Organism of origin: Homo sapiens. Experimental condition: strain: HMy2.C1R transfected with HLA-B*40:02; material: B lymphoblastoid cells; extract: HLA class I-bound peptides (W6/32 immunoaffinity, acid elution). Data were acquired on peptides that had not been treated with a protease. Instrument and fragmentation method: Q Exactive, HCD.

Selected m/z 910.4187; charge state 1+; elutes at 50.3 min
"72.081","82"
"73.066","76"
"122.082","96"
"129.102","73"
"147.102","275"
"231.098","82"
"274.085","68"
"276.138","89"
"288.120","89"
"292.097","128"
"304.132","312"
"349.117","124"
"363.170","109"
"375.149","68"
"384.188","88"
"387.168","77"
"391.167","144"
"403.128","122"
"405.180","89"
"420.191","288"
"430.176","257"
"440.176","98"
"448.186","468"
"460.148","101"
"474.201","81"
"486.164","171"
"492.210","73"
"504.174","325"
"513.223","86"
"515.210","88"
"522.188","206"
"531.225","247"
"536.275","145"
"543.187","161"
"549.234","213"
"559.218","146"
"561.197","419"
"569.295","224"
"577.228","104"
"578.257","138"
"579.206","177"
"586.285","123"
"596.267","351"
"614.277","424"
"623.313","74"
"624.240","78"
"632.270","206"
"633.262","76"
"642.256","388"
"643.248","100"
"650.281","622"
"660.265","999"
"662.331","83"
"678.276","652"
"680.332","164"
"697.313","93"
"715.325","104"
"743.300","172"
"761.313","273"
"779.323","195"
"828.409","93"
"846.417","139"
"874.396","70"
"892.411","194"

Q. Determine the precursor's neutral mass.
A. From (m/z − 1.00728) × 1 we get 909.411 Da.

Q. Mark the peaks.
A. imm V = 72.081; b2+ = 231.098; int(GSM[Oxidation]-H2O) = 274.085; b3+ = 288.120; int(GSM[Oxidation]) = 292.097; int(M[Oxidation]GV) = 304.132; int(GSM[Oxidation]G) = 349.117; b4+ = 375.149; int(SM[Oxidation]GV) = 391.167; int(M[Oxidation]GVT) = 405.180; b5-H2O+ = 504.174; b6-CH4SO+ = 515.210; b5+ = 522.188; y5+ = 536.275; b6-H2O+ = 561.197; b6+ = 579.206; b7-CH4SO+ = 614.277; y6+ = 623.313; a7+ = 650.281; b7-H2O+ = 660.265; y7-H2O+ = 662.331; b7+ = 678.276; y7+ = 680.332; b8-CH4SO+ = 715.325; b8-H2O+ = 761.313; b8+ = 779.323; parent-CH4SO+ = 846.417; parent-H2O+ = 892.411

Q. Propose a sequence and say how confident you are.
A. TEGSM[Oxidation]GVTL
Posterior probability: 99%

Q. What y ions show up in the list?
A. y5, y6 and y7.